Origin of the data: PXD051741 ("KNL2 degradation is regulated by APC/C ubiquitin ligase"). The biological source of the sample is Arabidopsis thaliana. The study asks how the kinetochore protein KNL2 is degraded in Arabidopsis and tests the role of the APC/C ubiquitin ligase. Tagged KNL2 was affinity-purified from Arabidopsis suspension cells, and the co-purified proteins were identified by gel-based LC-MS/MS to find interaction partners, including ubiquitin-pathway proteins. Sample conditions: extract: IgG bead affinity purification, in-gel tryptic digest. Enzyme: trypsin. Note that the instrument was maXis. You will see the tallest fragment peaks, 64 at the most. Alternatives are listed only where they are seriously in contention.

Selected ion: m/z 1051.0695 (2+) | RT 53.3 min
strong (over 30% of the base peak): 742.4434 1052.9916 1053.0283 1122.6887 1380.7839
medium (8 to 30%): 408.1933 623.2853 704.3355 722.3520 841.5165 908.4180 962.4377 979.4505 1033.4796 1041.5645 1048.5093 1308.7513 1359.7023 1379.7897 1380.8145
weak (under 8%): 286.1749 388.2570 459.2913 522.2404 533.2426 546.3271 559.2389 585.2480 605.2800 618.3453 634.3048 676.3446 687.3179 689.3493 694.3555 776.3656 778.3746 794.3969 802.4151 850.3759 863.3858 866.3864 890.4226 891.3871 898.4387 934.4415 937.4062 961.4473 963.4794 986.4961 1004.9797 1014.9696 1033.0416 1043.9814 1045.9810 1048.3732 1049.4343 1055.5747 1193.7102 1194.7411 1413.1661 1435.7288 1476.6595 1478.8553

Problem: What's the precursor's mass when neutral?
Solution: Result 2100.124 Da; calc: (m/z − 1.00728) × 2.

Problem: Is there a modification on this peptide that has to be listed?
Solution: Yes, this peptide has oxidation on M3.

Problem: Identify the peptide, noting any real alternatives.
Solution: FIM(+15.99)NTVADAAPIVPVSAQLK 98%

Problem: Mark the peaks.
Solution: 388.2570 -> y3; 459.2913 -> y4; 546.3271 -> y5; 742.4434 -> y7; 841.5165 -> y8; 1122.6887 -> y11; 1193.7102 -> y12; 1308.7513 -> y13; 1379.7897 -> y14; 1478.8553 -> y15; 408.1933 -> b3; 522.2404 -> b4; 623.2853 -> b5; 722.3520 -> b6; 908.4180 -> b8; 979.4505 -> b9; 1359.7023 -> b13; 605.2800 -> b5-18; 704.3355 -> b6-18; 776.3656 -> b7-17; 891.3871 -> b8-17; 961.4473 -> b9-18; 962.4377 -> b9-17; 986.4961 -> b10-64; 1033.4796 -> b10-17; 694.3555 -> a6

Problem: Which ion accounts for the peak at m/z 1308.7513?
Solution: m/z 1308.7513 represents y13, namely the last 13 residues (DAAPIVPVSAQLK), charge 1+.

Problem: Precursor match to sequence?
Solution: Theoretical m/z = 1051.0717, thus error = -2.1 ppm.

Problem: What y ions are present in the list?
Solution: y3, y4, y5, y7, y8, y11, y12, y13, y14 and y15.